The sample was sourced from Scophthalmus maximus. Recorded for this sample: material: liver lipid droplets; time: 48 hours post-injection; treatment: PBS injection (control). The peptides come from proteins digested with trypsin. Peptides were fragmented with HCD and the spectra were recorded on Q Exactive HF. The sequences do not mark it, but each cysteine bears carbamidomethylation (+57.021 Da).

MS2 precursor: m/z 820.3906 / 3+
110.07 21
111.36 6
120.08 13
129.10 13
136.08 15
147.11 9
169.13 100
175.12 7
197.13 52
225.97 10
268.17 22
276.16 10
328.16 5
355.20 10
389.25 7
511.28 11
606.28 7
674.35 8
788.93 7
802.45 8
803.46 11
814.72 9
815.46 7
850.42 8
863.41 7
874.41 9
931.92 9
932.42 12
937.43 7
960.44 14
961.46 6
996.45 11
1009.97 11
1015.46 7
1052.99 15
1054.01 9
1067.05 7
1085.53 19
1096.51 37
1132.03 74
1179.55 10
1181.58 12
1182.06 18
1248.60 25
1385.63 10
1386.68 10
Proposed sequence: PVASLEDSQFHYGFNSQYLEK
Estimated confidence: secure
PTMs: none; Elemental formula: C112H159N27O36; Share of listed intensity explained: 71%; Bond coverage: 12 of 20; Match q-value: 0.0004; Order not fixed by the main ion series: P1-V2, S8-F10, G13-Y18
Ions assigned: 147.11 is y1; 276.16 is y2; 389.25 is y3; 1085.53 is y9; 1248.60 is y10; 1385.63 is y11; 874.41 is y14++; 931.92 is y15++; 996.45 is y16++; 1052.99 is y17++; 1096.51 is y18++; 1132.03 is y19++; 197.13 is b2; 268.17 is b3; 355.20 is b4; 606.28 is b11++; 129.10 is y1-H2O; 169.13 is a2; 814.72 is precursor-NH3+++; 110.07 is H immonium; 120.08 is F immonium; 136.08 is Y immonium; 932.42 is y15++ isotope